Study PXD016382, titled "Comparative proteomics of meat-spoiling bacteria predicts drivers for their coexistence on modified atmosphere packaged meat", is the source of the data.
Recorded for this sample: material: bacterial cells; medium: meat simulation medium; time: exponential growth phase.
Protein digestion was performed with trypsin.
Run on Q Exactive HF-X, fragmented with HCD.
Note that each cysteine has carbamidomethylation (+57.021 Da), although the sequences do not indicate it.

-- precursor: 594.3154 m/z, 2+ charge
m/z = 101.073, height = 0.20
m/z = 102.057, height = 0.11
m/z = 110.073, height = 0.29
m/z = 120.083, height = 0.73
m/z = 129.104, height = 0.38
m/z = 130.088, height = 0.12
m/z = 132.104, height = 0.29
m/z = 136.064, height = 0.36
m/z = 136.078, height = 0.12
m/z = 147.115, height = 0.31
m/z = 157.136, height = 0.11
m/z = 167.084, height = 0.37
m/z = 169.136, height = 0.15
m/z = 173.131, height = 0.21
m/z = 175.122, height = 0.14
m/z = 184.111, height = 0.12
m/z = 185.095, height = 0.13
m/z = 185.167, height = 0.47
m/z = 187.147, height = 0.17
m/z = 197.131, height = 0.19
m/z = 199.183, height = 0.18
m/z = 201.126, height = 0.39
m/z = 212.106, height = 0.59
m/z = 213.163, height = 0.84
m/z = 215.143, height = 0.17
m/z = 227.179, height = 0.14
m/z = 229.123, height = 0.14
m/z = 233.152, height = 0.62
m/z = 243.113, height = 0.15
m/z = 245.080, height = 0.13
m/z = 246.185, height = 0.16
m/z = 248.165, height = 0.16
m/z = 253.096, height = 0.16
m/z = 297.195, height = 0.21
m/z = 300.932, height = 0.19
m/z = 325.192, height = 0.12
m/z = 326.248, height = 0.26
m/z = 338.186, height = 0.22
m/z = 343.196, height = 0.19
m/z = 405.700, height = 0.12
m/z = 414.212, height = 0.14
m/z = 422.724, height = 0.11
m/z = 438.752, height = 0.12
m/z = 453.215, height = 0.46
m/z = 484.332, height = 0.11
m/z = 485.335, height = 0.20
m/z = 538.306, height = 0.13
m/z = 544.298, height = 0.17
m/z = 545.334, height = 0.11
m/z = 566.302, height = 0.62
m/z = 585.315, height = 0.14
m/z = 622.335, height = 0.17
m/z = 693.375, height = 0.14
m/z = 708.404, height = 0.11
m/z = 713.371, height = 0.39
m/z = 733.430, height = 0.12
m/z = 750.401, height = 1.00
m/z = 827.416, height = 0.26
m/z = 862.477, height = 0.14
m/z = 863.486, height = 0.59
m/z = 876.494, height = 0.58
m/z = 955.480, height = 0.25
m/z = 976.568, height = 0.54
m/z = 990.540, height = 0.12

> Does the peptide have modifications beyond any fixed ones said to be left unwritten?
No reportable modification.

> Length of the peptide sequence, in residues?
Residue count: 10.

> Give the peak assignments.
y1 +L: 132.104
y2 +T: 233.152
b2 +SL: 201.126
b3 +H: 338.186
b4 +D: 453.215
b5 +I: 566.302
b6 +F: 713.371
b7 +N: 827.416
b7++: 414.212
b8 +Q: 955.480
y2-H2O: 215.143
b7-NH3++: 405.700
a2: 173.131
a5: 538.306
parent-H2O++: 585.315
immonium Q: 101.073
immonium H: 110.073
immonium F: 120.083

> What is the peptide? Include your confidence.
SLHDIFNQTL
Assignment confidence: 99%

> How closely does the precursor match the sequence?
Calculated m/z: 594.3064; error: +15.2 ppm.

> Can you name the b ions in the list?
b2, b3, b4, b5, b6, b7 and b8.